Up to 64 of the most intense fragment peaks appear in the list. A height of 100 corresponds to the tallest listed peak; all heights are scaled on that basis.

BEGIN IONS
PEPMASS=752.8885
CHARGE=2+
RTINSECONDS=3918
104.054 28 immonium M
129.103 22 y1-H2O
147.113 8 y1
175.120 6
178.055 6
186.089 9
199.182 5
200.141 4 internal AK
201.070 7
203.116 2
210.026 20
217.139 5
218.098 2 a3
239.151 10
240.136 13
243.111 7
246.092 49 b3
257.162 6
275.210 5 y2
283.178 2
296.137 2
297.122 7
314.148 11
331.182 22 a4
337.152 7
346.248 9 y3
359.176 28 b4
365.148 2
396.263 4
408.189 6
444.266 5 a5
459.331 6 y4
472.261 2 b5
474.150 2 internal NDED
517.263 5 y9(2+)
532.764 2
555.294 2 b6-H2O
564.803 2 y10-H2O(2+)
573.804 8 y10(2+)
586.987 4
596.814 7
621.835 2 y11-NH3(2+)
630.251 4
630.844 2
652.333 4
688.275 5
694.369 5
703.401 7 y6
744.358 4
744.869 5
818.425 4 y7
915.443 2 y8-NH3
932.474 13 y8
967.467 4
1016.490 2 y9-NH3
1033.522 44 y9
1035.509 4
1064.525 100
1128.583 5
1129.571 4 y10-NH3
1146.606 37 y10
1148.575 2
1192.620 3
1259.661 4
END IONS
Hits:
  GGMILTNDEDLAKK, 0.50
  GGMILTNDEDIAKK, 0.50
Mass alone cannot separate the I and L versions.
Probably co-isolated: ANQKPGTDFVC(cam)IR, charge 2, m/z 753.38; its peaks: y1 = 175.120, b2 = 186.089, b3 = 314.148, y5 = 694.369, y8 = 967.467, y9 = 1064.525, y10 = 1192.620

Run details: Enzyme used for proteolysis: trypsin. The instrument was Q Exactive.